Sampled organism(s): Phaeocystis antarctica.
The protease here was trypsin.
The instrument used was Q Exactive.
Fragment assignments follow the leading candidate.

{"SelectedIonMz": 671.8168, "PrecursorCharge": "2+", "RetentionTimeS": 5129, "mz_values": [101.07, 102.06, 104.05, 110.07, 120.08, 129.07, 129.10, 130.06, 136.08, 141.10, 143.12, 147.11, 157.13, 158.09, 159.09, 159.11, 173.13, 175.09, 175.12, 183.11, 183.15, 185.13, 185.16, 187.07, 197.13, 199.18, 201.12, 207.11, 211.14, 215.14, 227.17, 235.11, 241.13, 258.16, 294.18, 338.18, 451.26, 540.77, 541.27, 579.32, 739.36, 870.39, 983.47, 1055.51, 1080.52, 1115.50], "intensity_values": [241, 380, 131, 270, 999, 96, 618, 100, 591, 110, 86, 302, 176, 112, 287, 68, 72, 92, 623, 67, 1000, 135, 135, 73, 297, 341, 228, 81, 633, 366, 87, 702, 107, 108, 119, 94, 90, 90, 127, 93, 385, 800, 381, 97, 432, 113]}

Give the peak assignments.
175.12 y1, 338.18 y2, 451.26 y3, 579.32 y4, 739.36 y5, 870.39 y6, 983.47 y7, 1080.52 y8, 540.77 y8²⁺, 158.09 y1-NH3, 235.11 a2, 183.15 int. PL-CO, 211.14 int. PL, 101.07 Q immonium, 104.05 M immonium, 120.08 F immonium, 136.08 Y immonium

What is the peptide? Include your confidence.
DFPLMC(cam)QIYR, 99%

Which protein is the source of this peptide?
Glycerol-3-phosphate dehydrogenase [NAD(+)] (PANT1444_LOCUS14174, A0A7S0EYM2), residues 355 to 364.

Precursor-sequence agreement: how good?
The deviation from the calculated m/z of 671.8178 is -1.4 ppm.